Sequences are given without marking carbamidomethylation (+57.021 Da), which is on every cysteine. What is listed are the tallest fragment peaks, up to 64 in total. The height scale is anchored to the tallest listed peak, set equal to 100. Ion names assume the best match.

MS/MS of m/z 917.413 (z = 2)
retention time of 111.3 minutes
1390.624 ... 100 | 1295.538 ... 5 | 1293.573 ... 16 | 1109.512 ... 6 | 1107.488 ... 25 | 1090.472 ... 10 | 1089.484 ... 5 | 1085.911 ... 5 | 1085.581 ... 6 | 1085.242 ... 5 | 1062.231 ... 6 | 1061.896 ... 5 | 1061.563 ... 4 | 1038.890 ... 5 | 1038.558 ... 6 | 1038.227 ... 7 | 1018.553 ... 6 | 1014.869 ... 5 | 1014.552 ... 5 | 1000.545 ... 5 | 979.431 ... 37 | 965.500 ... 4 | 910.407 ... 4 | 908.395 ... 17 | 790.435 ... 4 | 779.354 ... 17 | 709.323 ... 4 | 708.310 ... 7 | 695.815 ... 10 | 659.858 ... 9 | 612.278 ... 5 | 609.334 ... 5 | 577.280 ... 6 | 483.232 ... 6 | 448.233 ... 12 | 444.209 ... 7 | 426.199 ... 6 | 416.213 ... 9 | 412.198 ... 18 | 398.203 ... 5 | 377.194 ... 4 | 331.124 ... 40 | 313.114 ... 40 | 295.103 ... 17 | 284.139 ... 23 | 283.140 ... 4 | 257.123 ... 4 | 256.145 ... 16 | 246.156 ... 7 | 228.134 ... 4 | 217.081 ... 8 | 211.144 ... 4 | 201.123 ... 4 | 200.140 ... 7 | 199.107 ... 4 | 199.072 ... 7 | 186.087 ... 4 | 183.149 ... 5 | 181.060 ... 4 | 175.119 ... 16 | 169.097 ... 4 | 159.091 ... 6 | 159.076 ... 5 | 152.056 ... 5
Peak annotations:
175.119 → y1
246.156 → y2
377.194 → y3
448.233 → y4
577.280 → y5
708.310 → y6
779.354 → y7
908.395 → y8
979.431 → y9
1107.488 → y10
1293.573 → y11
1390.624 → y12
695.815 → y12 2+
217.081 → b2
331.124 → b3
444.209 → b4
1089.484 → y10-H2O
1090.472 → y10-NH3
199.072 → b2-H2O
313.114 → b3-H2O
426.199 → b4-H2O
709.323 → b6-H2O
416.213 → a4
183.149 → int(LP-CO)
200.140 → int(NL-CO)
211.144 → int(LP)
228.134 → int(NL)
256.145 → int(PW-CO)
284.139 → int(PW)
412.198 → int(PWQ)
483.232 → int(PWQA)
612.278 → int(PWQAE)
159.091 → Imm-W
Shortlist:
  ESNLPWQAEAMEAMAR [0.99]
Modified residues: none
Chemical formula: C77H120N22O26S2
Calculated mass: 1832.8186 Da
Intensity explained: 75%
Backbone bonds with an ion: 14 of 15
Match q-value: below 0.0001
From protein: Glycosyltransferase (SPO3512, Q5LMQ1)
Protein positions: 112-127
Taxon: Ruegeria pomeroyi
Stretches of unproven order: E1-S2

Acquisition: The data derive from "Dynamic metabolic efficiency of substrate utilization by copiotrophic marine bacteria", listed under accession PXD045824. Species listed for the study: Alteromonas macleodii and Ruegeria pomeroyi DSS-3. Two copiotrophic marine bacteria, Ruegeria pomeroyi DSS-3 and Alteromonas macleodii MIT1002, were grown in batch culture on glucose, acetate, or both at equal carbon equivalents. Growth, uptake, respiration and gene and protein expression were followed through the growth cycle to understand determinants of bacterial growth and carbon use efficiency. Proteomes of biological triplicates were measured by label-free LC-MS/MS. Sample conditions: strain: DSS-3; material: cells; medium: glucose + acetate. The peptides come from proteins digested with trypsin. MS instrument: Orbitrap Fusion.